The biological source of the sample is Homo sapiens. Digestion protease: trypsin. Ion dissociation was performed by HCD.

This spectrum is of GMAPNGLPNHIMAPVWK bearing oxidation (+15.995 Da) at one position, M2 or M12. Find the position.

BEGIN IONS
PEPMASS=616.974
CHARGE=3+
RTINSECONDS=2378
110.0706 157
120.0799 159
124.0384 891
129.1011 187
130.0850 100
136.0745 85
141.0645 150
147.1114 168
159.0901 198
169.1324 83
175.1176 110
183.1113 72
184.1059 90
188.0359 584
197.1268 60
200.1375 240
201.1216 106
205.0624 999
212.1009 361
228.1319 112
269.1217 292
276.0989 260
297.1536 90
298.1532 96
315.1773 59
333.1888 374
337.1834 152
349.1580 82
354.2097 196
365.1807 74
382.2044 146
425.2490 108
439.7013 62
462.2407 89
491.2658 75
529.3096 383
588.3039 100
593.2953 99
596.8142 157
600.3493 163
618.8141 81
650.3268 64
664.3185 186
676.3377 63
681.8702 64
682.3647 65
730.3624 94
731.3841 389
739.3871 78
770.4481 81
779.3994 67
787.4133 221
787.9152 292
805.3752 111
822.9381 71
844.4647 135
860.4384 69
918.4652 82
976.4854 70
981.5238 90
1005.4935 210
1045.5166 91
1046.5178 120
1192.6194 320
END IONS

Agreement with b2 at 205.0624, y6 at 731.3841 and y10 at 1192.6194 is found for M2 but not for M12. It sits on M2: GM[Oxidation]APNGLPNHIMAPVWK.

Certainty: 0.99
What each peak is: 147.11 (y1), 333.19 (y2), 529.31 (y4), 600.35 (y5), 731.38 (y6), 844.46 (y7), 981.52 (y8), 491.27 (y8^2), 1192.62 (y10), 596.81 (y10^2), 681.87 (y12^2), 787.41 (y14^2), 822.94 (y15^2), 205.06 (b2), 276.10 (b3), 129.10 (y1-18), 130.09 (y1-17), 315.18 (y2-18), 588.30 (y10-17^2), 141.06 (b2-64), 212.10 (b3-64), 593.30 (b7-64), 269.12 (internal-PNG), 349.16 (internal-PNH), 382.20 (internal-PNGL), 462.24 (internal-LPNH), 664.32 (internal-PNHIMA), 110.07 (imm H), 159.09 (imm W), 787.92 (y14^2+i)